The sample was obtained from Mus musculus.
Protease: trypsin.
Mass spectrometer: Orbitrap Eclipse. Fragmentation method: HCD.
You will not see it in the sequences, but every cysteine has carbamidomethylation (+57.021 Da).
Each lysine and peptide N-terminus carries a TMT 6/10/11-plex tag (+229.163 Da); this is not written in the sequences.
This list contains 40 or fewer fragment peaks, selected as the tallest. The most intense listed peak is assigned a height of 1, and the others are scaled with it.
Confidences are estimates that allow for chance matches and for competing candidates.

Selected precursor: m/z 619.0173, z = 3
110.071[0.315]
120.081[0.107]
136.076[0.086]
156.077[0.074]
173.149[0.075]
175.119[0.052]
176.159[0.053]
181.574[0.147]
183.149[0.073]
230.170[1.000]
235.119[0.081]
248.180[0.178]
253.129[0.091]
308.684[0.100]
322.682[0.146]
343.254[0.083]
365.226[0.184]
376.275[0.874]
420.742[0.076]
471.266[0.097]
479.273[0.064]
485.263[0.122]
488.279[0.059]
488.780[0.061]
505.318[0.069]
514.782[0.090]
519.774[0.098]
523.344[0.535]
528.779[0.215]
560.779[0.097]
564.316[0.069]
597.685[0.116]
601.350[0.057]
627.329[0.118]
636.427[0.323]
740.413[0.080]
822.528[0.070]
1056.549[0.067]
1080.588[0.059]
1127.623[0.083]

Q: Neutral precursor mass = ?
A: The value is 1854.030 Da, the product of (m/z − 1.00728) and 3.

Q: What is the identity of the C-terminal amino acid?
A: The residue is lysine (K).

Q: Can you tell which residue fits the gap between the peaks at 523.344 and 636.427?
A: The gap equals 113.083 and corresponds to leucine or isoleucine (L/I), which has a residue mass of 113.084.

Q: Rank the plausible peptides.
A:
* REEIM[+15.9949]ESVLFK (confidence 99%)

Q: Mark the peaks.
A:
immonium F	120.081
cleaved tag	230.170
b3^2+	322.682
y1	376.275
y2	523.344
b7^2+	560.779
precursor-CH4SO^3+	597.685
b3-NH3	627.329
y3	636.427
b4-NH3	740.413
y5	822.528
b7-CH4SO	1056.549
y7-H2O	1080.588

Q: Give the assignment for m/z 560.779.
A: The ion b7^2+ gives the peak at m/z 560.779; it corresponds to the first 7 residues (REEIMES), charge 2+.

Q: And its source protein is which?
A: Ataxin-2 (Atxn2, O70305), residues 291 to 301.

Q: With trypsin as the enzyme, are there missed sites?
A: The missed-cleavage count is 1, with no cut after R1.

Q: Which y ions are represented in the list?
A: y1, y2, y3 and y5.